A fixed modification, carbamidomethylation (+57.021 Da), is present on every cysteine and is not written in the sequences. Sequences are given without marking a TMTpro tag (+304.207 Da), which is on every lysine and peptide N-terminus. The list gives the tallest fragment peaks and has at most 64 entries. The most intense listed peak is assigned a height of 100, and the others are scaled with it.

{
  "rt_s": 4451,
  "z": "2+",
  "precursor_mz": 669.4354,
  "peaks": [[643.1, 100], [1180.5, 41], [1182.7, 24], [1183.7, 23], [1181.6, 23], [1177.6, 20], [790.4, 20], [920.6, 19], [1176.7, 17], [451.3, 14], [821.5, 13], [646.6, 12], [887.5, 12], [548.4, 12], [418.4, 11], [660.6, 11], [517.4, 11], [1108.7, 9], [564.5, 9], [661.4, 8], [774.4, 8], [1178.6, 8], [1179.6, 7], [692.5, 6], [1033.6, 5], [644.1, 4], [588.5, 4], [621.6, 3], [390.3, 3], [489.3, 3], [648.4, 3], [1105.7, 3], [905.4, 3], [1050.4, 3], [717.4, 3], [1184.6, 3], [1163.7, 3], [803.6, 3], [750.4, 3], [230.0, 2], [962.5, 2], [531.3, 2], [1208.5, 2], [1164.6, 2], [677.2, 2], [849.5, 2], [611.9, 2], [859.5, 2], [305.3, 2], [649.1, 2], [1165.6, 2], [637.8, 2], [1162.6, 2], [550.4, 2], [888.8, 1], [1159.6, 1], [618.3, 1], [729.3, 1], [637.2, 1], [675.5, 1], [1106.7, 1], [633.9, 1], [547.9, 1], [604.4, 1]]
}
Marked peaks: y1 +K at 451.3, y2 +I at 564.5, y3 +G at 621.6, y4 +E at 750.4, y5 +V at 849.5, y6 +L at 962.5, b2 +AL at 489.3, b3 +V at 588.5, b4 +E at 717.4, b5 +G at 774.4, b6 +I at 887.5, prec-H2O++ at 660.6
Interpretation: ALVEGIK, 0.60; or LADLLGK, 0.15; or LEGLGIK, 0.05
More than one sequence is compatible with the scan.
Measured neutral mass: 1336.856 Da

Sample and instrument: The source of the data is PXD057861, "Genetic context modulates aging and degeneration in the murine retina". Organism(s): Mus musculus. Half retinas extracted in methanol:acetonitrile:water, protein pellets resolubilized, reduced, alkylated, trypsin digested, C18 cleaned, TMTpro 16-plex labelled with pooled carrier; nanoLC 180 min on Orbitrap Eclipse with FAIMS, SPS MS3 real-time search, positive mode. Sample conditions: material: retina; mixed conditions: nine mouse strains at 4, 12 and 18 months, both sexes, plus pooled carrier channel. Proteins were digested with trypsin. These are CID spectra acquired on Orbitrap Eclipse. Fragment tolerance: 0.5 m/z.